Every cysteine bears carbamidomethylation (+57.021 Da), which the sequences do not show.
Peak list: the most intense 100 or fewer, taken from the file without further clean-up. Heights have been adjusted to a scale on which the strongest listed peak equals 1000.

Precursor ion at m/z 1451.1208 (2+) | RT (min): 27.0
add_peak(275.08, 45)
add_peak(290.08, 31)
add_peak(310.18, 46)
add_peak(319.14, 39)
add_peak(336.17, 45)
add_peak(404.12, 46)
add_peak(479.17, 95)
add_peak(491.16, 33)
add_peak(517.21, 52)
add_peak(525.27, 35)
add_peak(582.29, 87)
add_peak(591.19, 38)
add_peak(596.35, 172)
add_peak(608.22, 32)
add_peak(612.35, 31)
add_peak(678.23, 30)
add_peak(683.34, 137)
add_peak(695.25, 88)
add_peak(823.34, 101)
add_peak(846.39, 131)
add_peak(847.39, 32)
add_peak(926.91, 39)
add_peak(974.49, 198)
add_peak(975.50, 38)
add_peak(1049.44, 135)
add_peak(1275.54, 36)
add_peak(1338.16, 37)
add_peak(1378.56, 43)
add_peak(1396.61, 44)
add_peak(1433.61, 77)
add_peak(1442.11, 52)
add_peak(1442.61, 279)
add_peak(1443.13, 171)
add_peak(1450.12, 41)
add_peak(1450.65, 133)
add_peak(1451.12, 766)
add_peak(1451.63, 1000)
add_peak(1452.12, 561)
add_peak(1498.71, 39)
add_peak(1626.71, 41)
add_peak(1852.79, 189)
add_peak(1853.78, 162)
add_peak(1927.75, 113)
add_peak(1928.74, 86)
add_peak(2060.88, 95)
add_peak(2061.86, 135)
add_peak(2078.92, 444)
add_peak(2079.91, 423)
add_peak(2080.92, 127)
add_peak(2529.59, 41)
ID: GFNCESKPEPEETCFDKYTGNTYK
Certainty: 99%
PTMs: only the fixed ones
Molecular formula: C125H181N31O45S2
Calculated monoisotopic mass: 2900.2269 Da
Error: +0.0 ppm
Share of listed intensity explained: 87%
Bond coverage: 14 of 23
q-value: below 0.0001
Organism: Mus musculus
Precursor neutral mass: 2900.227 Da
Interpreted peaks: 275.08 (int. NC) | 290.08 (int. CE) | 310.18 (y2) | 319.14 (b3) | 404.12 (int. NCE) | 479.17 (b4) | 491.16 (int. NCES) | 525.27 (y4) | 582.29 (y5) | 591.19 (b5-NH3) | 608.22 (b5) | 678.23 (b6-NH3) | 683.34 (y6) | 695.25 (b6) | 823.34 (b7) | 846.39 (y7) | 847.39 (y7 13C) | 926.91 (y15 2+) | 974.49 (y8) | 975.50 (y8 13C) | 1049.44 (b9) | 1275.54 (b11) | 1396.61 (y11) | 1442.11 (p-H2O 2+) | 1442.61 (p-NH3 2+) | 1451.12 (p 2+) | 1451.63 (p 2+ 13C) | 1452.12 (p 2+ 13C2) | 1626.71 (y13) | 1852.79 (y15) | 1853.78 (y15 13C) | 1927.75 (b16) | 1928.74 (b16 13C) | 2060.88 (y17-H2O) | 2061.86 (y17-NH3) | 2078.92 (y17) | 2079.91 (y17 13C) | 2080.92 (y17 13C2)

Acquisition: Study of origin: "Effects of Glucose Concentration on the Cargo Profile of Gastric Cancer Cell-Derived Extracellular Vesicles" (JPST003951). The specimen is from Mus musculus. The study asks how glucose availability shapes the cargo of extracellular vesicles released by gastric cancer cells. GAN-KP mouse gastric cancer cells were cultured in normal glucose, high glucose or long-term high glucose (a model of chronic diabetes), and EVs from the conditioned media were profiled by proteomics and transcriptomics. EVs isolated from conditioned media of GAN-KP cells; proteins analysed by LC-MS/MS on a Q Exactive and searched against SwissProt Mus musculus. Recorded for this sample: strain: GAN-KP gastric cancer cells; material: extracellular vesicles from conditioned medium. The proteins underwent trypsin digestion. Data were collected on Q Exactive.